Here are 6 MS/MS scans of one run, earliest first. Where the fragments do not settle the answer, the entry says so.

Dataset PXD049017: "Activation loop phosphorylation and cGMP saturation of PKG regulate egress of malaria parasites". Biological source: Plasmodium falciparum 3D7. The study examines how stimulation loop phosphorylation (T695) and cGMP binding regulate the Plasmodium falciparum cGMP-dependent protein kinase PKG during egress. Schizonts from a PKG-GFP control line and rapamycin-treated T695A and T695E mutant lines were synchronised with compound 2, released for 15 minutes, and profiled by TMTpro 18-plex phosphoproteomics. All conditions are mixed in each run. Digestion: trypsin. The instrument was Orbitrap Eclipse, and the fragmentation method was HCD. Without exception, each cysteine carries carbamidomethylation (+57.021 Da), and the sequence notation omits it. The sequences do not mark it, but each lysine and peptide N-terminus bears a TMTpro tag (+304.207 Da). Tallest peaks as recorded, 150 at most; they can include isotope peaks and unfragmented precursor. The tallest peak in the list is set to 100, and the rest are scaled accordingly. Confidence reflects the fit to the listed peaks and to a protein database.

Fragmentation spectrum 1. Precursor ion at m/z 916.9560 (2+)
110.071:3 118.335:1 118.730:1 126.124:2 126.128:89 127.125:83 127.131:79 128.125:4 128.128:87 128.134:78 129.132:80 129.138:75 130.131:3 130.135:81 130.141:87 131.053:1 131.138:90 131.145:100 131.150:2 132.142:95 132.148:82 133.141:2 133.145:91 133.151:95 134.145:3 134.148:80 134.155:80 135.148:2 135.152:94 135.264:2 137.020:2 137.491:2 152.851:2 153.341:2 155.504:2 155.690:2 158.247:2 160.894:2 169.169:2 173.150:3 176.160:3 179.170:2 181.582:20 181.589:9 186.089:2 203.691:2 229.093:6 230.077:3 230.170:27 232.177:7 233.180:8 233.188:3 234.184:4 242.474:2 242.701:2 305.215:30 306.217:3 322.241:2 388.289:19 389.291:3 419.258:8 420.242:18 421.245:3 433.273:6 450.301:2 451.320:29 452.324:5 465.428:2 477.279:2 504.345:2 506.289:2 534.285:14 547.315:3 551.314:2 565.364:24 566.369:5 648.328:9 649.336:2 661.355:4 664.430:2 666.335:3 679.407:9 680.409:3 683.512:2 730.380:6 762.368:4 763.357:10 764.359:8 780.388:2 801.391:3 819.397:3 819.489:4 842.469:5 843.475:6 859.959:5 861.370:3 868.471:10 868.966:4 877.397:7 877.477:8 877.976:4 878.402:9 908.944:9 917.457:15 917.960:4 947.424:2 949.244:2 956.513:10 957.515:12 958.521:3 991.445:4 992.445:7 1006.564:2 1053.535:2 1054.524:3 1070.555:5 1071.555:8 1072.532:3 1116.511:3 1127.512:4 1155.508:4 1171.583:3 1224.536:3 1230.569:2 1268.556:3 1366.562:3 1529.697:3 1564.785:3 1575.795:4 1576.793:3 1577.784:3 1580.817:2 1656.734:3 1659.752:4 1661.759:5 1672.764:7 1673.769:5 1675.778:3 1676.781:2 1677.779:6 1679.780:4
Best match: DNNN(+0.98)NNYNNK (confidence 90%) or DNNNN(+0.98)NYNNK (confidence 5%)
Mods: deamidation on N4 | Protein match: FHA domain protein, putative (PF3D7_0909700, Q8I355) | Protein positions: 456-465
Ions assigned (first sequence): y1 (451.320) | y2 (565.364) | y3 (679.407) | y4 (842.469) | y5 (956.513) | y6 (1070.555) | b1 (420.242) | b2 (534.285) | b3 (648.328) | b4 (763.357) | b5 (877.397) | b6 (991.445) | b8 (1268.556) | y6-NH3 (1053.535) | a2 (506.289) | tag ion (305.215) | tag reporter (126.124) | tag reporter (126.128) | tag reporter (127.125) | tag reporter (127.131) | tag reporter (128.125) | tag reporter (128.128) | tag reporter (128.134) | tag reporter (129.132) | tag reporter (129.138) | tag reporter (130.131) | tag reporter (130.135) | tag reporter (130.141) | tag reporter (131.138) | tag reporter (131.145) | tag reporter (131.150) | tag reporter (132.142) | tag reporter (132.148) | tag reporter (133.141) | tag reporter (133.145) | tag reporter (133.151) | tag reporter (134.145) | tag reporter (134.148) | tag reporter (134.155) | tag reporter (135.148) | tag reporter (135.152) | tag ion isotope (306.217) | b1 isotope (421.245) | y1 isotope (452.324) | y2 isotope (566.369) | b3 isotope (649.336) | y3 isotope (680.409) | b4 isotope (764.359)

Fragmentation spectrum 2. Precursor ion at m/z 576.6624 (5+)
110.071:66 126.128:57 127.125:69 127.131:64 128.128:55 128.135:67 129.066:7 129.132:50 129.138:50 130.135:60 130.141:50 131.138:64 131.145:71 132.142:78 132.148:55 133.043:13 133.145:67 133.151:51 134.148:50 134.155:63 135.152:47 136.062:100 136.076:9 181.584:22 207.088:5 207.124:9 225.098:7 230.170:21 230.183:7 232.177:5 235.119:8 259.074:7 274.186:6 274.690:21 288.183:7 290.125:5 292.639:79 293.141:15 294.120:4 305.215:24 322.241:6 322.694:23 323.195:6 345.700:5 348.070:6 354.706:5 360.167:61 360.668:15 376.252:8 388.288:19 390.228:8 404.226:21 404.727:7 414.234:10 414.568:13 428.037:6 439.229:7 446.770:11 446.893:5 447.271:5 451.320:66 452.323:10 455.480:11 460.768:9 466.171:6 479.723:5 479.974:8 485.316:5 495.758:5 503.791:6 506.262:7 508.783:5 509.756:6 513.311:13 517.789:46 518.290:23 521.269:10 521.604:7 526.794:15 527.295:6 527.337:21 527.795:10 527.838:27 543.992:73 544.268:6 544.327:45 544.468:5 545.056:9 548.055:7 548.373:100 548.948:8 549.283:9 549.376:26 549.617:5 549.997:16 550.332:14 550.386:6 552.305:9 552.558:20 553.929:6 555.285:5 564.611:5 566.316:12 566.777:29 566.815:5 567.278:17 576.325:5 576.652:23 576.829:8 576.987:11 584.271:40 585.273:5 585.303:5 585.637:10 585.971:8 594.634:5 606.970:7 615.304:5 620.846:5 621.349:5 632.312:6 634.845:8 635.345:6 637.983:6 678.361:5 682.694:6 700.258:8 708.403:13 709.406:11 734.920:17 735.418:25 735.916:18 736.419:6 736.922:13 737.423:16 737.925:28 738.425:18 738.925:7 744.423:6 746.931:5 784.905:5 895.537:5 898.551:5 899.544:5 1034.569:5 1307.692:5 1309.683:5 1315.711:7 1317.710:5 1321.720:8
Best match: RNS(+79.97)YINPHSHS(+79.97)M(+15.99)HECPK with an M+1 precursor (confidence 85%) or RNS(+79.97)YINPHS(+79.97)HSM(+15.99)HECPK with an M+1 precursor (confidence 10%)
Mods: phosphorylation on S3, phosphorylation on S11 and oxidation on M12 | Protein match: Pv-fam-g protein (PF3D7_1455300, Q8IKS5) | Protein positions: 573-589
Ions assigned (first sequence): y1 (451.320) | y2 (548.373) | y2^2 (274.690) | y3 (708.403) | y3^2 (354.706) | b2^2 (288.183) | b5^2 (509.756) | b6^2 (566.777) | b7^2 (615.304) | b3-H3PO4^2 (322.694) | b4-H3PO4^2 (404.226) | b5-H3PO4^2 (460.768) | b6-H3PO4 (1034.569) | b6-H3PO4^2 (517.789) | b7-H3PO4^2 (566.316) | b8-H3PO4^2 (634.845) | b9-H3PO4^2 (678.361) | immonium H (110.071) | immonium C(cam) (133.043) | immonium Y (136.076) | tag ion (305.215) | tag reporter (126.128) | tag reporter (127.125) | tag reporter (127.131) | tag reporter (128.128) | tag reporter (128.135) | tag reporter (129.132) | tag reporter (129.138) | tag reporter (130.135) | tag reporter (130.141) | tag reporter (131.138) | tag reporter (131.145) | tag reporter (132.142) | tag reporter (132.148) | tag reporter (133.145) | tag reporter (133.151) | tag reporter (134.148) | tag reporter (134.155) | tag reporter (135.152) | b3-H3PO4^2 isotope (323.195) | b4-H3PO4^2 isotope (404.727) | y1 isotope (452.323) | b6-H3PO4^2 isotope (518.290) | y2 isotope (549.376) | b7-H3PO4^2 isotope (566.815) | b6^2 isotope (567.278) | b8-H3PO4^2 isotope (635.345) | y3 isotope (709.406)

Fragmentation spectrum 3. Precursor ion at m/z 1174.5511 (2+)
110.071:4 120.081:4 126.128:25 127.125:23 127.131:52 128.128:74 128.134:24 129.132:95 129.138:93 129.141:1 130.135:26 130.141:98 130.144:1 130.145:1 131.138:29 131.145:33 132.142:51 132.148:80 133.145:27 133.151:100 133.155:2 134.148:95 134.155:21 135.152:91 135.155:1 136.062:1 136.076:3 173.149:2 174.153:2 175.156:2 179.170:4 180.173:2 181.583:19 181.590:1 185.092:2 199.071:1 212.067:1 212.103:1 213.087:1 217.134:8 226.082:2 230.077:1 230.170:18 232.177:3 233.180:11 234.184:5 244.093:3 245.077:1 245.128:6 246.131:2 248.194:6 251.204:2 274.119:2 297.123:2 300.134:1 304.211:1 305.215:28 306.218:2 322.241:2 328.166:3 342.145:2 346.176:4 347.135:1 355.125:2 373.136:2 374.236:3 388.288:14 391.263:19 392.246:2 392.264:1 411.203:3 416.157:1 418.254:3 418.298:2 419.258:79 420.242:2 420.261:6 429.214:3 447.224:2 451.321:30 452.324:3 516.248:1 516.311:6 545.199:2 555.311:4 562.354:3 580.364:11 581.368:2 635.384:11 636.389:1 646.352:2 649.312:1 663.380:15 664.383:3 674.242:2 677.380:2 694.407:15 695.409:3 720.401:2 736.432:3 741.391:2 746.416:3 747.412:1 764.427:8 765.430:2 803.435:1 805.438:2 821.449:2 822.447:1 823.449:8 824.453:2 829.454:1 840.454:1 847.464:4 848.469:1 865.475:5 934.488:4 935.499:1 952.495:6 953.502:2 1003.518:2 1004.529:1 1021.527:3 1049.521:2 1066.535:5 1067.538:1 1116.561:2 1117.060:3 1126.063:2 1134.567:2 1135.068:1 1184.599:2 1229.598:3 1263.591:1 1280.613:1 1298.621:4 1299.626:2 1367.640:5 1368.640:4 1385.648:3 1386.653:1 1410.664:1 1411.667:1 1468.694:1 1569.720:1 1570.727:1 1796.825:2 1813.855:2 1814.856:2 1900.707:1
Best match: NPFTTSS(+79.97)YNEENEK (confidence 75%) or NPFTTS(+79.97)SYNEENEK (confidence 20%)
Protein match: Uncharacterized protein (PF3D7_0822900, Q8IB63) | Protein positions: 476-489
Ions assigned (first sequence): y1 (451.321) | y2 (580.364) | y3 (694.407) | y4 (823.449) | y6 (1066.535) | y7 (1229.598) | b1 (419.258) | b2 (516.311) | b3 (663.380) | b4 (764.427) | b5 (865.475) | y2-H2O (562.354) | y3-NH3 (677.380) | y4-H2O (805.438) | y9-H3PO4 (1385.648) | b3-NH3 (646.352) | b4-H2O (746.416) | b5-H2O (847.464) | b7-H3PO4 (1021.527) | b8-H3PO4 (1184.599) | a1 (391.263) | a3 (635.384) | a4 (736.432) | PF-CO internal (217.134) | NE-H2O internal (226.082) | NE internal (244.093) | PF internal (245.128) | PFT-H2O internal (328.166) | PFT internal (346.176) | NEE-H2O internal (355.125) | NEE internal (373.136) | PFTT internal (447.224) | immonium F (120.081) | immonium Y (136.076) | tag ion (305.215) | tag reporter (126.128) | tag reporter (127.125) | tag reporter (127.131) | tag reporter (128.128) | tag reporter (128.134) | tag reporter (129.132) | tag reporter (129.138) | tag reporter (129.141) | tag reporter (130.135) | tag reporter (130.141) | tag reporter (130.144) | tag reporter (130.145) | tag reporter (131.138) | tag reporter (131.145) | tag reporter (132.142) | tag reporter (132.148) | tag reporter (133.145) | tag reporter (133.151) | tag reporter (133.155) | tag reporter (134.148) | tag reporter (134.155) | tag reporter (135.152) | tag reporter (135.155) | PF internal isotope (246.131) | tag ion isotope (306.218) | a1 isotope (392.264) | b1 isotope (420.261) | y1 isotope (452.324) | y2 isotope (581.368) | a3 isotope (636.389) | b3 isotope (664.383) | y3 isotope (695.409) | b4-H2O isotope (747.412) | b4 isotope (765.430) | y4 isotope (824.453) | b5-H2O isotope (848.469) | y6 isotope (1067.538) | y9-H3PO4 isotope (1386.653)

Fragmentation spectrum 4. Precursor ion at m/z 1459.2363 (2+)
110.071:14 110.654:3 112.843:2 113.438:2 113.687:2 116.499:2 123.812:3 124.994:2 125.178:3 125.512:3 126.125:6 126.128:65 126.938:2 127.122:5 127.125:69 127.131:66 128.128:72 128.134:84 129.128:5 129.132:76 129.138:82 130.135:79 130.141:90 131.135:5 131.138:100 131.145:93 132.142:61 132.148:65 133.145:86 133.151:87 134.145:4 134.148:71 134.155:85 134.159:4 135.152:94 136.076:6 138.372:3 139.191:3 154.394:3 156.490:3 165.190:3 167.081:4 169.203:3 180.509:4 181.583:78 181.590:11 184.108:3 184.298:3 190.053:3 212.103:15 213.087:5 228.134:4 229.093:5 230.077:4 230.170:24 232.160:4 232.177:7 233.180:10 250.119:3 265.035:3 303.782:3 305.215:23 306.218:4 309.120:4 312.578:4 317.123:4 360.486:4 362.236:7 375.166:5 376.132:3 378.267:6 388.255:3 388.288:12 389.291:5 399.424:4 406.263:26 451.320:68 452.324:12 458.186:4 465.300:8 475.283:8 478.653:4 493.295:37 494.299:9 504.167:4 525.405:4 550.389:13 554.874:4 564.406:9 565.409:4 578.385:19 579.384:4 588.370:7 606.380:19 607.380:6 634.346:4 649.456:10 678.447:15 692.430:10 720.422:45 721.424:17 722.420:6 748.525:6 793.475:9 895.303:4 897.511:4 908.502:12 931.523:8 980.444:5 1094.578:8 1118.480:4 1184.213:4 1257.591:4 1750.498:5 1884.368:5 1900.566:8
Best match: TSINPNYESLNDDQIDDNIK with an M+1 precursor (confidence 75%) or TSINPNYESLN(+0.98)DDQIDDNIK (confidence 15%) or TSINPNYESLNDDQ(+0.98)IDDNIK (confidence 5%)
Ions assigned (first sequence): y1 (451.320) | y2 (564.406) | y3 (678.447) | y4 (793.475) | y5 (908.502) | b1 (406.263) | b2 (493.295) | b3 (606.380) | b4 (720.422) | b6 (931.523) | b7 (1094.578) | b2-H2O (475.283) | b3-H2O (588.370) | a1 (378.267) | a2 (465.300) | a3 (578.385) | a4 (692.430) | NP-CO internal (184.108) | NP internal (212.103) | IN internal (228.134) | ND internal (230.077) | PNY internal (375.166) | LNDD internal (458.186) | immonium Y (136.076) | tag ion (305.215) | tag reporter (126.125) | tag reporter (126.128) | tag reporter (127.122) | tag reporter (127.125) | tag reporter (127.131) | tag reporter (128.128) | tag reporter (128.134) | tag reporter (129.128) | tag reporter (129.132) | tag reporter (129.138) | tag reporter (130.135) | tag reporter (130.141) | tag reporter (131.135) | tag reporter (131.138) | tag reporter (131.145) | tag reporter (132.142) | tag reporter (132.148) | tag reporter (133.145) | tag reporter (133.151) | tag reporter (134.145) | tag reporter (134.148) | tag reporter (134.155) | tag reporter (134.159) | tag reporter (135.152) | tag ion isotope (306.218) | y1 isotope (452.324) | b2 isotope (494.299) | y2 isotope (565.409) | a3 isotope (579.384) | b3 isotope (607.380) | b4 isotope (721.424)

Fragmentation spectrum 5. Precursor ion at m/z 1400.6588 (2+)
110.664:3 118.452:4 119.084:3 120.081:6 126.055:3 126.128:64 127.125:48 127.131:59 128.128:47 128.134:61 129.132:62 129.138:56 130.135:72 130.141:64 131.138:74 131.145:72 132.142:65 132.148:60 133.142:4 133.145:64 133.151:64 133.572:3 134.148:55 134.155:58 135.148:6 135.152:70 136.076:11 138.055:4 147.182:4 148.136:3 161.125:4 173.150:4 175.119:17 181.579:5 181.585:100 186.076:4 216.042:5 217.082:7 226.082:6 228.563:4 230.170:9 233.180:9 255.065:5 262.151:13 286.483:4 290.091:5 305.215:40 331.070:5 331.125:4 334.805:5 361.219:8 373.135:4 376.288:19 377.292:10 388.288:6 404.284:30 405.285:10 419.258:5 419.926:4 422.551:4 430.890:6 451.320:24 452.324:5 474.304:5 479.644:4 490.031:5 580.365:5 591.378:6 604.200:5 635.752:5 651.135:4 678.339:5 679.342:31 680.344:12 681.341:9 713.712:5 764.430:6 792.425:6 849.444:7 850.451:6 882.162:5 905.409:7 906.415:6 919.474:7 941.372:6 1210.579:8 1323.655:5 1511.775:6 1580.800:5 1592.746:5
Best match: VCDLGSASDISENEITSY(+79.97)LVSR with an M+1 precursor (confidence 20%) or VCDLGSAS(+79.97)DISENEITSYLVSR with an M+1 precursor (confidence 20%) or VCDLGS(+79.97)ASDISENEITSYLVSR with an M+1 precursor (confidence 15%) or VCDLGSASDISENEITS(+79.97)YLVSR with an M+1 precursor (confidence 15%) or something else (confidence 30%)
Ions assigned (first sequence): y1 (175.119) | y2 (262.151) | y3 (361.219) | y4 (474.304) | y7 (905.409) | b1 (404.284) | b3 (679.342) | b4 (792.425) | b5 (849.444) | a1 (376.288) | a4 (764.430) | SEN internal (331.125) | ENE internal (373.135) | immonium Y (136.076) | immonium Y(ph) (216.042) | tag ion (305.215) | tag reporter (126.128) | tag reporter (127.125) | tag reporter (127.131) | tag reporter (128.128) | tag reporter (128.134) | tag reporter (129.132) | tag reporter (129.138) | tag reporter (130.135) | tag reporter (130.141) | tag reporter (131.138) | tag reporter (131.145) | tag reporter (132.142) | tag reporter (132.148) | tag reporter (133.142) | tag reporter (133.145) | tag reporter (133.151) | tag reporter (134.148) | tag reporter (134.155) | tag reporter (135.148) | tag reporter (135.152) | a1 isotope (377.292) | b1 isotope (405.285) | b3 isotope (680.344) | b3 2nd isotope (681.341) | b5 isotope (850.451) | y7 isotope (906.415)

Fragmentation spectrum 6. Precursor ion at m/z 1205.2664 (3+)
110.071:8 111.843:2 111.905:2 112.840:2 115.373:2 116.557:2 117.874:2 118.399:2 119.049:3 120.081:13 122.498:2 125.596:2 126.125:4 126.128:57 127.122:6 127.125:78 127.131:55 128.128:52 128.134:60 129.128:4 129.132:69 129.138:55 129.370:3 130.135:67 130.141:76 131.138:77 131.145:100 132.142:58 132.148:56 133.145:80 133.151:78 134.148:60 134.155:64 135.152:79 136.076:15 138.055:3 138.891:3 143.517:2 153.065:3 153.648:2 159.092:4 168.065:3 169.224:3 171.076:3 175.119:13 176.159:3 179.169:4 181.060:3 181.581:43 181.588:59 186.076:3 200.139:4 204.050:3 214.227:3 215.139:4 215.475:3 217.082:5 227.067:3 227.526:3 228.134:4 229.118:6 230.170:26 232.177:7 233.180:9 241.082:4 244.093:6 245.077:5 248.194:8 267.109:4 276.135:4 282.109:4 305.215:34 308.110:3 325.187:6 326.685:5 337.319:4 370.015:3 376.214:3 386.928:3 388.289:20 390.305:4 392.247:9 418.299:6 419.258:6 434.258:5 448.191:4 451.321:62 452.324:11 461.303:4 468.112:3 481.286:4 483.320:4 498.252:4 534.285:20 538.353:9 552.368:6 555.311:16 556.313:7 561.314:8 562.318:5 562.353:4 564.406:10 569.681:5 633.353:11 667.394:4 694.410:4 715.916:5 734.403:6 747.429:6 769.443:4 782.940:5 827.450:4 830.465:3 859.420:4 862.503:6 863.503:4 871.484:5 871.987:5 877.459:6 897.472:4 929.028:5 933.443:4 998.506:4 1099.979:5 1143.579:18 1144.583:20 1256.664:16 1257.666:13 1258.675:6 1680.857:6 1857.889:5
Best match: NDVTYTKLDT(+79.97)IECDIPINEELSWR with an M+1 precursor (confidence 95%)
Mods: phosphorylation on T10 | Protein match: Hexokinase (HK, Q02155) | Protein positions: 9-32
Ions assigned: y1 (175.119) | y4 (561.314) | y7 (933.443) | y9 (1143.579) | y10 (1256.664) | b1 (419.258) | b2 (534.285) | b3 (633.353) | b4 (734.403) | b5 (897.472) | b6 (998.506) | b7^2 (715.916) | b10-H3PO4^2 (871.484) | immonium Y (136.076) | immonium W (159.092) | tag ion (305.215) | tag reporter (126.125) | tag reporter (126.128) | tag reporter (127.122) | tag reporter (127.125) | tag reporter (127.131) | tag reporter (128.128) | tag reporter (128.134) | tag reporter (129.128) | tag reporter (129.132) | tag reporter (129.138) | tag reporter (130.135) | tag reporter (130.141) | tag reporter (131.138) | tag reporter (131.145) | tag reporter (132.142) | tag reporter (132.148) | tag reporter (133.145) | tag reporter (133.151) | tag reporter (134.148) | tag reporter (134.155) | tag reporter (135.152) | y4 isotope (562.318) | b10-H3PO4^2 isotope (871.987) | y9 isotope (1144.583) | y10 isotope (1257.666) | y10 2nd isotope (1258.675)